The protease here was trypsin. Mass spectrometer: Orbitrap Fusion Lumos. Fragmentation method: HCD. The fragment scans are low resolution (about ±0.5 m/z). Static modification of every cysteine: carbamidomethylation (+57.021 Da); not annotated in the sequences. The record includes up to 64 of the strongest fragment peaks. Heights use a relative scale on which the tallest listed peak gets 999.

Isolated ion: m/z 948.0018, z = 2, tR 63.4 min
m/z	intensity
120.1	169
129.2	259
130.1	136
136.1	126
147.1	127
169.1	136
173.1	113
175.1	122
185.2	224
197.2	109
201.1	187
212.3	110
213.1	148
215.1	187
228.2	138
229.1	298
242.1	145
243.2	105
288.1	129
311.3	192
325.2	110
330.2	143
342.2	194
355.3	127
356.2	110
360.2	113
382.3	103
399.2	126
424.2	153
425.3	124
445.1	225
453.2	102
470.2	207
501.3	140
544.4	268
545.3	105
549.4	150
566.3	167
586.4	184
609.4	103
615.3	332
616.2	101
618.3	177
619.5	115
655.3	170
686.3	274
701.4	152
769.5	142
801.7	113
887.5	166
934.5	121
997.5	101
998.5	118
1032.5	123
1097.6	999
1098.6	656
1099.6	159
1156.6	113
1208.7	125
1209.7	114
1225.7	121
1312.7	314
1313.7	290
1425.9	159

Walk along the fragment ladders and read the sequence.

For precursor m/z 948.0018 and charge 2+: neutral mass 1893.989 Da.

y fragments, read from the C-terminus, starting with one water and one proton (19.018):
y1 175.1: +156.1 = R
y3 360.2: +185.1 = a gap that may be A + N, or G + K/Q (this step gives no order)
y5 586.4: +226.2 = a gap that may be E + P, or L/I + L/I (this step gives no order)
y6 701.4: +115.0 = D
y(n) 887.5: +186.1 = a gap that may be W, or A + D, or E + G, or S + V (this step gives no order)
y(n) 1097.6: +210.1 = a gap that may be L/I + P (this step gives no order)
y(n) 1225.7: +128.1 = K/Q
y(n) 1312.7: +87.0 = S
y(n) 1425.9: +113.2 = L/I
The whole peptide (MH+) lies 469.1 above the last y ion, matching an open gap

b ladder (N-terminus first), start = proton (1.007):
b2 229.1: +228.1 = a gap that may be D + L/I, or E + V, or M + P, or N + N (this step gives no order)
b3 342.2: +113.1 = L/I
b4 399.2: +57.0 = G
b5 470.2: +71.0 = A

Partial sequence: [228.1]LGALS(K/Q)[210.1][186.1]D[226.2][185.1]R. L stands for leucine or isoleucine, which have the same mass.

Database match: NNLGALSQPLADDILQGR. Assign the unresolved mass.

NN weighs 228.086, for the gap of 228.1.
PL weighs 210.137, for the gap of 210.1.
AD weighs 186.064, for the gap of 186.1.
IL weighs 226.168, for the gap of 226.2.
QG weighs 185.080, for the gap of 185.1.
Peptide mass: 1893.991 Da (calculated).

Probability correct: 99%
Peak labels:
m/z 175.1: y1
m/z 201.1: a2
m/z 215.1: y2-NH3
m/z 229.1: b2
m/z 325.2: b3-NH3
m/z 342.2: b3
m/z 360.2: y3
m/z 382.3: b4-NH3
m/z 399.2: b4
m/z 453.2: b5-NH3
m/z 470.2: b5
m/z 549.4: y10++
m/z 566.3: b6-NH3
m/z 586.4: y5
m/z 701.4: y6
m/z 887.5: y8
m/z 1097.6: y10
m/z 1098.6: y10 13C
m/z 1208.7: y11-NH3
m/z 1209.7: y11-NH3 13C
m/z 1225.7: y11
m/z 1312.7: y12
m/z 1313.7: y12 13C
m/z 1425.9: y13